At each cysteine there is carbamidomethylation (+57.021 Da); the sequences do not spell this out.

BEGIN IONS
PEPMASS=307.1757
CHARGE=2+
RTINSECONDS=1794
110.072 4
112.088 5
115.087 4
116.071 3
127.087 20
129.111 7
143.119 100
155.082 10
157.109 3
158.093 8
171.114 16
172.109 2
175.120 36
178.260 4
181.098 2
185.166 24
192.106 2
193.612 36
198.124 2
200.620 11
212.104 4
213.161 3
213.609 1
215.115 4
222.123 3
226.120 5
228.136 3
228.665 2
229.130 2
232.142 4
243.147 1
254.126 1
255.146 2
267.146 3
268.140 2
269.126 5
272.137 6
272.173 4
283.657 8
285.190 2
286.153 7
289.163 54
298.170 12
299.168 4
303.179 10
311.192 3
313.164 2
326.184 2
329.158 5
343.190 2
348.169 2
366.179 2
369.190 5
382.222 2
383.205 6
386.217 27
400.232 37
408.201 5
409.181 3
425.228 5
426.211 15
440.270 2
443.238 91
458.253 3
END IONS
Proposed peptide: GLGPGGR
Confidence: 95%
PTMs: none
Molecular formula: C25H44N10O8
Theoretical neutral mass: 612.3344 Da
Precursor mass error: +4.1 ppm
Backbone bonds with an ion: 5 of 6
Species: Rhizobium etli
Measured neutral mass: 612.337 Da
Stretches of unproven order: G1-L2
Fragment ions: 175.120 -> y1, 232.142 -> y2, 289.163 -> y3, 386.217 -> y4, 193.612 -> y4^2, 443.238 -> y5, 222.123 -> y5^2, 171.114 -> b2, 228.136 -> b3, 157.109 -> y1-H2O, 158.093 -> y1-NH3, 215.115 -> y2-NH3, 272.137 -> y3-NH3, 369.190 -> y4-NH3, 426.211 -> y5-NH3, 213.609 -> y5-NH3^2, 143.119 -> a2, 298.170 -> p-H2O^2, 127.087 -> internal GP-CO, 155.082 -> internal GP, 212.104 -> internal GPG, 269.126 -> internal GPGG, 112.088 -> imm R-NH3

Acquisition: The specimen is from Rhizobium etli CFN 42. Sample conditions: strain: CFN42; material: bacteroids from root nodules; setting: symbiosis with Phaseolus vulgaris; time: 18 days post-inoculation. enzyme=trypsin. Acquisition: HCD on LTQ.